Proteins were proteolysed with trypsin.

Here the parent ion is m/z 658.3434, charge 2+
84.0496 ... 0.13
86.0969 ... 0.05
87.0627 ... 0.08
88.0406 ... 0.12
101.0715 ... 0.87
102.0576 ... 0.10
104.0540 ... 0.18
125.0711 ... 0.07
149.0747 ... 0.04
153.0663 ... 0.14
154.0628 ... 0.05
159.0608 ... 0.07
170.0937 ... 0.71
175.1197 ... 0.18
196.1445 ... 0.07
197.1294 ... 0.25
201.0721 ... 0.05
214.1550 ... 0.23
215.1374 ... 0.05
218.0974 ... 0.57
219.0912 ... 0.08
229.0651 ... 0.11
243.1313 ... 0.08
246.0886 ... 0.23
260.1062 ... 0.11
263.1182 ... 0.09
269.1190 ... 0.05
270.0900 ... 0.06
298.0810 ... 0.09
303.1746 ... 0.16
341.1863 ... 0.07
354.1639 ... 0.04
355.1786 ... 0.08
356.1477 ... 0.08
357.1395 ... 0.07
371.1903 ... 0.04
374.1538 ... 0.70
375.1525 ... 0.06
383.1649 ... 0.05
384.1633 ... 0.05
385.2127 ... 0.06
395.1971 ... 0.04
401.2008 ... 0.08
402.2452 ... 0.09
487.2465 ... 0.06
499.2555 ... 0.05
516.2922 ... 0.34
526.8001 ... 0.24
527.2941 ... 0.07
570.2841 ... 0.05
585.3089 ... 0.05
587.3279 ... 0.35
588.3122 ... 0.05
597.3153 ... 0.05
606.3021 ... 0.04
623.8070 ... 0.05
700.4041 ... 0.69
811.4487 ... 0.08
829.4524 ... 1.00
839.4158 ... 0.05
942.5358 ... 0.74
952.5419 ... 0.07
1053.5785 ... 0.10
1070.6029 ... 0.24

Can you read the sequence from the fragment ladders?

Neutral mass 1314.672 Da (precursor m/z 658.3434, 2+).

y series, C-terminal residue first, counted from water plus a proton (19.018):
y1 175.1197: +156.1019 = R
y2 303.1746: +128.0549 = Q
y3 402.2452: +99.0706 = V
y4 516.2922: +114.0470 = N
y5 587.3279: +71.0357 = A
y6 700.4041: +113.0762 = L/I
y7 829.4524: +129.0483 = E
y8 942.5358: +113.0834 = L/I
y9 1070.6029: +128.0671 = Q
Taking the last y ion from MH+ leaves 245.08 = a gap, perhaps M + N

Beginning at a proton (1.007), read the b ions from the N-terminus:
b2 246.0886: +245.0813 = a gap, perhaps M + N
b3 374.1538: +128.0652 = Q
b4 487.2465: +113.0927 = L/I

These steps get as far as [245.0813]QLELANVQR, leaving the gaps open. I and L are not distinguished.

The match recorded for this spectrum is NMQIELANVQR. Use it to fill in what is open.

NM accounts for the 245.0813 gap (calc. 245.083).
Peptide mass: 1314.671 Da (calculated).

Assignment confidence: 0.99
Interpreted peaks:
86.0969 immonium L/I
101.0715 immonium Q
102.0576 immonium E
104.0540 immonium M
175.1197 y1
215.1374 IE-CO internal
218.0974 a2
229.0651 b2-NH3
243.1313 IE internal
246.0886 b2
260.1062 MQ internal
303.1746 y2
356.1477 b3-H2O
371.1903 QIE internal
374.1538 b3
375.1525 b3 iso1
385.2127 y3-NH3
402.2452 y3
487.2465 b4
499.2555 y4-NH3
516.2922 y4
526.8001 y9-H2O++
527.2941 y9-NH3++
570.2841 y5-NH3
587.3279 y5
700.4041 y6
811.4487 y7-H2O
829.4524 y7
942.5358 y8
1053.5785 y9-NH3
1070.6029 y9